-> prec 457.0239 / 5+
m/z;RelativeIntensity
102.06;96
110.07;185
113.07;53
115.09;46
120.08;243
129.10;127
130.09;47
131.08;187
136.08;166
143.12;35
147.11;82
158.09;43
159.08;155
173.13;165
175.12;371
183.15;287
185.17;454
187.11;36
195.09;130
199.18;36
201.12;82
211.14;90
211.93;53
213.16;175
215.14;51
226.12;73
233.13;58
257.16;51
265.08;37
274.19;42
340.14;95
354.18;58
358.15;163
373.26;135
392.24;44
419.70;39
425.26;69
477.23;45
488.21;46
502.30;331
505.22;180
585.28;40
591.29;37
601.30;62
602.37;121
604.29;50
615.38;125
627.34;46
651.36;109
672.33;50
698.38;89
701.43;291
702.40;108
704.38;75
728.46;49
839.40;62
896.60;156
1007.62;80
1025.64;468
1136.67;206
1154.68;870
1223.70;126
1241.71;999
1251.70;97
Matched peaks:
* 175.12 = y1
* 425.26 = y3
* 651.36 = y5
* 839.40 = y14(2+)
* 195.09 = b2
* 358.15 = b3
* 505.22 = b4
* 604.29 = b5
* 158.09 = y1-17
* 340.14 = b3-18
* 354.18 = int(PQQ)
* 102.06 = immonium E
* 110.07 = immonium H
* 120.08 = immonium F
* 136.08 = immonium Y
Candidate: HGYFVPQQFNNPSNPEIHR [90%]
PTMs: none | Backbone bonds with an ion: 7 of 18 | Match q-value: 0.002 | From protein: Cysteine synthase (cysK, P37887) | Measured neutral mass: 2280.083 Da | Stretches of unproven order: H1-G2, P6-N14, P15-E16, I17-H18

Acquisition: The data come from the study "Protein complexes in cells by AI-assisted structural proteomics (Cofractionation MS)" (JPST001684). The origin of the sample is Bacillus subtilis subsp. subtilis str. 168. Digestion was done with trypsin. Acquired on Q Exactive.